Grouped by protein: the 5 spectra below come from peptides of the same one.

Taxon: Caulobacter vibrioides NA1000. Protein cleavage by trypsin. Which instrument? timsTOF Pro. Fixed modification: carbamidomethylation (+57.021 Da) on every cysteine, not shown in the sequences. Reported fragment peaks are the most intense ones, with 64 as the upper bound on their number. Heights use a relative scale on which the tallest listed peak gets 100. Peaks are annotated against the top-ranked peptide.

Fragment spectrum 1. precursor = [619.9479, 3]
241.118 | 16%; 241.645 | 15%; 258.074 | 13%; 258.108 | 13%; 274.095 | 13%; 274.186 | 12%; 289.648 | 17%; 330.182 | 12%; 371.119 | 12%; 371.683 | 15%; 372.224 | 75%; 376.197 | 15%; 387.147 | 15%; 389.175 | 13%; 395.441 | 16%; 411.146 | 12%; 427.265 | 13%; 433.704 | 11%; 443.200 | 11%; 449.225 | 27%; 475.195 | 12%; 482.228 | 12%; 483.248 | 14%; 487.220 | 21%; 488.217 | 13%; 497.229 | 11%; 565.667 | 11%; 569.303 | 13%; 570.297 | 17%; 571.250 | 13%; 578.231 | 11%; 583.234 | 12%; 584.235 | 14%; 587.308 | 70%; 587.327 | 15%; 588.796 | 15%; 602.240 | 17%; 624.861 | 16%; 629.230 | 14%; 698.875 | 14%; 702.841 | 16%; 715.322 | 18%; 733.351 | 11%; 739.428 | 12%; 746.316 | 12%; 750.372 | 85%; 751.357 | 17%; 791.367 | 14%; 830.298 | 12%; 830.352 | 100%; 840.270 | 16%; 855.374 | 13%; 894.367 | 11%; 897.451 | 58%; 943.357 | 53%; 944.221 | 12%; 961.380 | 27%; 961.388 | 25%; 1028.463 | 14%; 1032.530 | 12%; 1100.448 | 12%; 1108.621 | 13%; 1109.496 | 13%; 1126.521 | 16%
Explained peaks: 372.224 y(3)+ | 587.308 y(5)+ | 750.372 y(6)+ | 897.451 y(7)+ | 449.225 y(7)++ | 487.220 b(5)+ | 602.240 b(6)+ | 715.322 b(7)+ | 830.352 b(8)+ | 961.388 b(9)+ | 483.248 y(4)-NH3+ | 569.303 y(5)-H2O+ | 570.297 y(5)-NH3+ | 733.351 y(6)-NH3+ | 371.119 b(4)-NH3+ | 584.235 b(6)-H2O+ | 387.147 DGVD internal
Candidate: NTDGVDLDMFYSQPQK, near certain, 99%

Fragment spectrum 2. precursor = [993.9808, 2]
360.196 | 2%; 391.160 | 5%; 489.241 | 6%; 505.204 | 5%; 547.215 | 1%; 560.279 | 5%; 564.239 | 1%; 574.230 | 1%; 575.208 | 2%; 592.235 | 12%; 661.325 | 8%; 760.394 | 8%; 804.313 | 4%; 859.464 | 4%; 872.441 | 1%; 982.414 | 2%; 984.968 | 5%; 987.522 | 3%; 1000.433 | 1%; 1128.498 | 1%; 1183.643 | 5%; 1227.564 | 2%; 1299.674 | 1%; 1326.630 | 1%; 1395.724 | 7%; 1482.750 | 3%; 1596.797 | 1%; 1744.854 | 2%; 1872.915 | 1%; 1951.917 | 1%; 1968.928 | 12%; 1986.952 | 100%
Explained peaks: 360.196 y(3)+ | 489.241 y(4)+ | 560.279 y(5)+ | 661.325 y(6)+ | 760.394 y(7)+ | 859.464 y(8)+ | 987.522 y(9)+ | 1183.643 y(11)+ | 1395.724 y(13)+ | 1482.750 y(14)+ | 1596.797 y(15)+ | 872.441 y(16)++ | 1872.915 y(17)+ | 391.160 b(3)+ | 505.204 b(4)+ | 592.235 b(5)+ | 804.313 b(7)+ | 1000.433 b(9)+ | 1128.498 b(10)+ | 1227.564 b(11)+ | 1326.630 b(12)+ | 574.230 b(5)-H2O+ | 575.208 b(5)-NH3+ | 564.239 a(5)+ | 984.968 parent-H2O++ | 1986.952 parent+
Candidate: NEFNSPDPVQVVTAEQGR, near certain, 99%

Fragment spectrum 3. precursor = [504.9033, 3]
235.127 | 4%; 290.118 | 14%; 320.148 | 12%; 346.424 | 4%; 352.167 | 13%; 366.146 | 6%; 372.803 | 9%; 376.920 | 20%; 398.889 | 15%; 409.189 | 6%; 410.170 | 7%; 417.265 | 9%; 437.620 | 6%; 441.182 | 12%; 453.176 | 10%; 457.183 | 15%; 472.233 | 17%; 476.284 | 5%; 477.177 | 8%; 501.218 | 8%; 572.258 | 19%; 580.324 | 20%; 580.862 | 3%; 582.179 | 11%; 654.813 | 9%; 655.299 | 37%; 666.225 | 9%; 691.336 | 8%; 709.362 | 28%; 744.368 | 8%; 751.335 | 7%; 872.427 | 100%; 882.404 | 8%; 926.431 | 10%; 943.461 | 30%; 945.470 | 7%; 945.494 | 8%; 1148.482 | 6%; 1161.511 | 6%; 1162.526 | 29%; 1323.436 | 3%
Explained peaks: 417.265 y(3)+ | 580.324 y(4)+ | 709.362 y(5)+ | 872.427 y(6)+ | 943.461 y(7)+ | 472.233 y(7)++ | 654.813 y(10)++ | 352.167 b(3)+ | 926.431 y(7)-NH3+ | 572.258 y(9)-H2O++ | 290.118 SMA internal
Candidate: GFFSMAYEYNKR, near certain, 99%

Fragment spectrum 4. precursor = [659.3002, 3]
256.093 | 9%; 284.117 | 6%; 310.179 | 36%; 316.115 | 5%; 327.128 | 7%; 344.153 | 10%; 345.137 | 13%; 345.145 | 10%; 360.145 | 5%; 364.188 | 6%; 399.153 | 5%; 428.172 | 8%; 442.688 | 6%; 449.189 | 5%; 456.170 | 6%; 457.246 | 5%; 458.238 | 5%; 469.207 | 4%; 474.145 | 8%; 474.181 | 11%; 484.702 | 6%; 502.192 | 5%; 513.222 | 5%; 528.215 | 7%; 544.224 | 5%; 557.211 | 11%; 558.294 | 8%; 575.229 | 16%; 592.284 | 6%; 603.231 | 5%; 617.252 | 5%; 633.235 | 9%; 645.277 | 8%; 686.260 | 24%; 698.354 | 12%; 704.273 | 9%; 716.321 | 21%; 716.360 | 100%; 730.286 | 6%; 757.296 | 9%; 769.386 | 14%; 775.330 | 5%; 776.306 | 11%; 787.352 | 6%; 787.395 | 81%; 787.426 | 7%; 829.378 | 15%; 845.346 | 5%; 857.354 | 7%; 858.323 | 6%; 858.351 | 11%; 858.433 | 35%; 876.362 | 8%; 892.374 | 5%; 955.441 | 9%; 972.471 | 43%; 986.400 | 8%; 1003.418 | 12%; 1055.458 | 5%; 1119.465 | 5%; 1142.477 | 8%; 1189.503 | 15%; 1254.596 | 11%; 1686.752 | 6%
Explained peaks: 310.179 y(2)+ | 457.246 y(3)+ | 558.294 y(4)+ | 716.360 y(6)+ | 787.395 y(7)+ | 858.433 y(8)+ | 972.471 y(9)+ | 345.137 b(4)+ | 474.181 b(5)+ | 575.229 b(6)+ | 704.273 b(7)+ | 876.362 b(9)+ | 1189.503 b(12)+ | 698.354 y(6)-H2O+ | 769.386 y(7)-H2O+ | 955.441 y(9)-NH3+ | 592.284 y(11)-H2O++ | 1254.596 y(12)-H2O+ | 256.093 b(3)-H2O+ | 327.128 b(4)-H2O+ | 456.170 b(5)-H2O+ | 557.211 b(6)-H2O+ | 686.260 b(7)-H2O+ | 757.296 b(8)-H2O+ | 858.351 b(9)-H2O+ | 986.400 b(10)-H2O+ | 316.115 DAE internal | 344.153 TQN internal
Candidate: ASDAETEATQNAAGTTFYK, near certain, 99%

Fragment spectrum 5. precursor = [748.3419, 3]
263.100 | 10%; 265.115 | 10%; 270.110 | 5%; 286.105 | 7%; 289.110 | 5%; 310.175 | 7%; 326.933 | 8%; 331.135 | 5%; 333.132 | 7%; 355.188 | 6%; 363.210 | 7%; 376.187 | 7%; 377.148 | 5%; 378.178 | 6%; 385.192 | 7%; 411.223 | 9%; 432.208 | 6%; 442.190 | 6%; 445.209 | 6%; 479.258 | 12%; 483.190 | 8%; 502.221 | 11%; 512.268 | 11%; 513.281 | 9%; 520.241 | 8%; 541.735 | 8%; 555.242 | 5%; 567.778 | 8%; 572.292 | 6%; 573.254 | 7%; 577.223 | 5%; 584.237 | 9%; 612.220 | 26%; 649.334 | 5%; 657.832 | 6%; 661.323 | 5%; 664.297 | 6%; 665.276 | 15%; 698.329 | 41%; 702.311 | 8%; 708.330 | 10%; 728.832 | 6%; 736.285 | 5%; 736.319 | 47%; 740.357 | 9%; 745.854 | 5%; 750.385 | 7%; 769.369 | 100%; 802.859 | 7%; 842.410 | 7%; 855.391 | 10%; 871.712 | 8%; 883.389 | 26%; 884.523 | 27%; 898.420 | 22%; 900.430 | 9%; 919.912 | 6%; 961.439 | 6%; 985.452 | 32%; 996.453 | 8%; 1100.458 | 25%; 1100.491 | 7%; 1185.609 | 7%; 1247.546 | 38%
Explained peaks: 310.175 y(2)+ | 411.223 y(3)+ | 512.268 y(4)+ | 698.329 y(6)+ | 769.369 y(7)+ | 385.192 y(7)++ | 898.420 y(8)+ | 985.452 y(9)+ | 1100.458 y(10)+ | 1247.546 y(11)+ | 265.115 b(2)+ | 665.276 b(6)+ | 736.319 b(7)+ | 883.389 b(8)+ | 996.453 b(9)+ | 376.187 y(7)-H2O++ | 541.735 y(10)-H2O++ | 855.391 a(8)+ | 263.100 FD internal
Candidate: YTAAEEAFLFDSEAGETTYK, near certain, 99%

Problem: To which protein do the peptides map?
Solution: TonB-dependent outer membrane receptor (CCNA_01155, A0A0H3C8S1).

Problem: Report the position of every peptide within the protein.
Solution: NEFNSPDPVQVVTAEQGR (53-70), NTDGVDLDMFYSQPQK (183-198), GFFSMAYEYNKR (217-228), YTAAEEAFLFDSEAGETTYK (510-529), ASDAETEATQNAAGTTFYK (888-906).

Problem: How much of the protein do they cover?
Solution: 9% (85 of 977 residues).